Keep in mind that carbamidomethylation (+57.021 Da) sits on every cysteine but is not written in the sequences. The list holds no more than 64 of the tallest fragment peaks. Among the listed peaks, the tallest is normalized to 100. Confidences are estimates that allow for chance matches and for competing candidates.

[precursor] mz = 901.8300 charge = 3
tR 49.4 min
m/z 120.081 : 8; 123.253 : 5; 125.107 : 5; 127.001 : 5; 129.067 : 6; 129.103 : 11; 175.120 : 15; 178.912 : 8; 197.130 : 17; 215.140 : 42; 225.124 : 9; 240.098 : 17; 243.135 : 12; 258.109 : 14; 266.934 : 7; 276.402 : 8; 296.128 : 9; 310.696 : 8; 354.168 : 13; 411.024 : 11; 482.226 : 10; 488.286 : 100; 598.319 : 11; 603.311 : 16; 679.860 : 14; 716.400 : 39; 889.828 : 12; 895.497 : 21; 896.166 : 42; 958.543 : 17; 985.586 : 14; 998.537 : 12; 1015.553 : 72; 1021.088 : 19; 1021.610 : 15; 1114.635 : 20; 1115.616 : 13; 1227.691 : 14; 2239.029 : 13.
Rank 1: EIEQYASN(+0.98)KVITVLVGNKIDLAER (85%)
Modifications: deamidation on N8
Chemical formula: C119H199N31O40
Monoisotopic mass: 2702.4491 Da
Share of listed intensity explained: 71%
From protein: Ras-related protein Rab-30 (RAB30, Q15771)
Residues: 106-129
Organism: Homo sapiens
Measured neutral mass: 2702.468 Da
Peak labels:
488.286: y4
1015.553: y9
896.166: parent-17^3+
215.140: a2
716.400: y6
1114.635: y10
1021.088: y19^2+
240.098: int. EQ-18
958.543: y8
603.311: y5
175.120: y1
985.586: y18^2+
258.109: int. EQ
1227.691: y11
354.168: b3-18
998.537: y9-17
243.135: b2
482.226: b4-18
225.124: b2-18

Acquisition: Organism: Homo sapiens. Digestion of the proteins employed trypsin. The method of fragmentation was HCD.